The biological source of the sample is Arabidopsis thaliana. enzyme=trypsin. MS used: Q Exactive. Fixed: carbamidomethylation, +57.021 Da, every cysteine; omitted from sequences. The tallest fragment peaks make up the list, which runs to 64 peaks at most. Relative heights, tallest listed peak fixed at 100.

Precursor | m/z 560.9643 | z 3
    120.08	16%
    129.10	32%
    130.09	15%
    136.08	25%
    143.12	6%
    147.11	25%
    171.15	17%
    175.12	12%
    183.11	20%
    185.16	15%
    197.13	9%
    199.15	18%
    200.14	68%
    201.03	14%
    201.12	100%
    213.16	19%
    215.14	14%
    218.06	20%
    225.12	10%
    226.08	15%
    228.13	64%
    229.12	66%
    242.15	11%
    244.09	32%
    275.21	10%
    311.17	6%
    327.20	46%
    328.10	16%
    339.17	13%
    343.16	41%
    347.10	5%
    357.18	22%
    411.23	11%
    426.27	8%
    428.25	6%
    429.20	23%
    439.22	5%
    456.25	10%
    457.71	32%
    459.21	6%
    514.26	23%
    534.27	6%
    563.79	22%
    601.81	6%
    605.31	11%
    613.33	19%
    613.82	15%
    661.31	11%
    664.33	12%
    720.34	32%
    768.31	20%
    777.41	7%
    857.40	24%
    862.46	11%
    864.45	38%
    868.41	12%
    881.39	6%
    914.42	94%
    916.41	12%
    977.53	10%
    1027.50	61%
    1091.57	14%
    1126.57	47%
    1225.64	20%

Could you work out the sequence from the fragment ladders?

The 3+ precursor ion, m/z 560.9643, has neutral mass 1679.871 Da.

y series from the C-terminal end, starting value H2O + H+ (19.018):
y1 147.11: +128.09 = K
y? 534.27: +387.16 = residues not identified by this step
y? 605.31: +71.04 = A
y? 720.34: +115.03 = maybe D
y? 857.40: +137.06 = H
y? 914.42: +57.02 = G
y? 1027.50: +113.08 = L/I
y? 1126.57: +99.07 = V
y? 1225.64: +99.07 = V
Interval from the last y ion to the full peptide (MH+): 455.24 = residues not identified by this step

From the N-terminus, the b series, with one proton (1.007) as its origin:
b2 229.12: +228.11 = a gap that may be D + L/I, or E + V, or M + P (this step gives no order)
b3 343.16: +114.04 = N
b4 456.25: +113.09 = L/I

Sequence with mass gaps: <228.11>NLVVLGH<115.03>A<387.16>K. L is written for L/I.

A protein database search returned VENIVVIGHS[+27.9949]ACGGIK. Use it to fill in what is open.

The gap of 228.11 is VE, calculated 228.111.
The gap of 115.03 is S[+27.9949], calculated 115.027.
The gap of 387.16 is C[+57.0215]GGI, calculated 387.158.
The peptide's calculated mass is 1679.866 Da.

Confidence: 0.90
Peak identities: a2 201.12 | y9 914.42 | NI-CO internal 200.14 | b2 229.12 | NI internal 228.13 | y10 1027.50 | y11 1126.57 | NIV internal 327.20 | b3 343.16 | y7 720.34 | EN internal 244.09 | y1-H2O 129.10 | y9++ 457.71 | y1 147.11 | y8 857.40 | y8++ 429.20 | y10++ 514.26 | ENI internal 357.18 | y11++ 563.79 | y12 1225.64 | CG internal 218.06 | IV internal 213.16 | y12++ 613.33 | VV internal 199.15 | VV-CO internal 171.15 | y1-NH3 130.09 | EN-H2O internal 226.08 | IV-CO internal 185.16 | ENI-H2O internal 339.17 | y6 605.31 | b4 456.25 | NIVV internal 426.27 | a4 428.25 | y5 534.27 | b4-NH3 439.22 | S[+27.9949]AC internal 347.10